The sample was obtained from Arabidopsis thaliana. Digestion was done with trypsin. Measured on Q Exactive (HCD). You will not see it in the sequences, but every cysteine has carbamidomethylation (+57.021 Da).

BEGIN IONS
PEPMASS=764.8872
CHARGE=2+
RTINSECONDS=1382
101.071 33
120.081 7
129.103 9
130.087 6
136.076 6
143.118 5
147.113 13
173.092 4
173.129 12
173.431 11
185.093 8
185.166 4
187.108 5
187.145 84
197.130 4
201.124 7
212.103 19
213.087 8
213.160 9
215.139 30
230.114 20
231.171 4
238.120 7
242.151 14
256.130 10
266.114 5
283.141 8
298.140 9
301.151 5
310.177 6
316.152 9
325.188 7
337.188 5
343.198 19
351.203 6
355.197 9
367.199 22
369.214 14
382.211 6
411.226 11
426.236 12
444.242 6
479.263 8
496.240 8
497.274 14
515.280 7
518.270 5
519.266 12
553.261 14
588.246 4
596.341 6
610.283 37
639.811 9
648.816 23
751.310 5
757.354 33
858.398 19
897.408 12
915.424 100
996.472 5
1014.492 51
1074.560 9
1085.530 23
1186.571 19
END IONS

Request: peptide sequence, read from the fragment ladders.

Precursor: m/z 764.8872; charge: 2+; neutral mass: 1527.760 Da.

y fragments, read from the C-terminus, starting with one water and one proton (19.018):
y1 147.113: +128.095 = K
y2 310.177: +163.064 = Y
y3 367.199: +57.022 = G
y4 496.240: +129.041 = E
y5 553.261: +57.021 = G
y6 610.283: +57.022 = G
y7 757.354: +147.071 = F
y8 858.398: +101.044 = T
y9 915.424: +57.026 = G
y10 1014.492: +99.068 = V
y11 1085.530: +71.038 = A
y12 1186.571: +101.041 = T
MH+ minus the last y ion: 342.20 = a gap that could be R + W

Series: b; read from: N-terminus; start: a proton (1.007):
b2 215.139: +214.132 = a gap that could be L/I + T
b3 343.198: +128.059 = Q
b4 444.242: +101.044 = T
b5 515.280: +71.038 = A

These singly charged ions give only part of the sequence: <gap 214.132>QTAVGTFGGEGYK.

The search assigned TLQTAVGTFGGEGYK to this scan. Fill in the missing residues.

- TL: calculated 214.132, observed 214.132
Its calculated mass is 1527.757 Da, and the precursor gives 1527.760.

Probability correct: 99%
Ions assigned: 915.424 y_9 | 187.145 a_2 | 1014.492 y_10 | 610.283 y_6 | 101.071 imm Q | 757.354 y_7 | 215.139 b_2 | 1085.530 y_11 | 648.816 y_13-H2O^2 | 367.199 y_3 | 230.114 QT internal | 1186.571 y_12 | 212.103 QT-H2O internal | 343.198 b_3 | 858.398 y_8 | 497.274 b_5-H2O | 553.261 y_5 | 242.151 LQ internal | 147.113 y_1 | 426.236 b_4-H2O | 897.408 y_9-H2O | 129.103 y_1-H2O | 496.240 y_4 | 283.141 QTA-H2O internal | 325.188 b_3-H2O | 120.081 imm F | 515.280 b_5 | 136.076 imm Y | 444.242 b_4 | 310.177 y_2 | 130.087 y_1-NH3 | 596.341 b_6-H2O | 996.472 y_10-H2O | 301.151 QTA internal | 197.130 b_2-H2O | 173.092 TA internal